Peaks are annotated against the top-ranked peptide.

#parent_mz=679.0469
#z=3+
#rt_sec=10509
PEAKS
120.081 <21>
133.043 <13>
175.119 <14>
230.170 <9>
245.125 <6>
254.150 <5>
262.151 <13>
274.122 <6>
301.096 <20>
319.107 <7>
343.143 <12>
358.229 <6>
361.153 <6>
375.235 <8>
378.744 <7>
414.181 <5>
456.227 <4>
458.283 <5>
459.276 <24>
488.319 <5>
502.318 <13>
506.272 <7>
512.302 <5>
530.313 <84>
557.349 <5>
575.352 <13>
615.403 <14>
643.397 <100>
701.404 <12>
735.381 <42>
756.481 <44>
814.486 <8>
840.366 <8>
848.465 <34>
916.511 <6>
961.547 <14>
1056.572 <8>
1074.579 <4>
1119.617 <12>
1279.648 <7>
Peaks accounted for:
y1	175.119
y2	262.151
y3	375.235
y4	488.319
y5	575.352
y6	735.381
y7	848.465
y8	961.547
y10	1119.617
y11	1279.648
b2	358.229
b3	459.276
b4	530.313
b5	643.397
b6	756.481
b7	916.511
b9	1074.579
y2-NH3	245.125
b4-H2O	512.302
b9-H2O	1056.572
a4	502.318
a5	615.403
internal LC[+57.0215]	274.122
internal C[+57.0215]GT-H2O	301.096
internal C[+57.0215]GT	319.107
internal IC[+57.0215]S-H2O	343.143
internal IC[+57.0215]S	361.153
imm(C(cam))	133.043
tag ion	230.170
Best candidate: [+229.1629]-GATAILC[+57.0215]GTLIC[+57.0215]SILSR
Conf.: 0.99
Molecular formula: C84[13C]4H156N23[15N]O26S2; Theoretical neutral mass: 2034.1169 Da; Precursor mass error: +1.0 ppm; Matched intensity: 86%; Residues the ladder does not order: G1-A2, G8-T9

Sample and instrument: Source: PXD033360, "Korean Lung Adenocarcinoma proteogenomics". Source species: Homo sapiens. Recorded for this sample: material: lung tissue; clinical group: never-smoker lung adenocarcinoma without EGFR or ALK alteration; extract: tryptic peptides, high-pH reversed-phase fraction, global proteome; fraction: 6. Enzyme used for proteolysis: trypsin. Instrument: Q Exactive (fragmentation by HCD).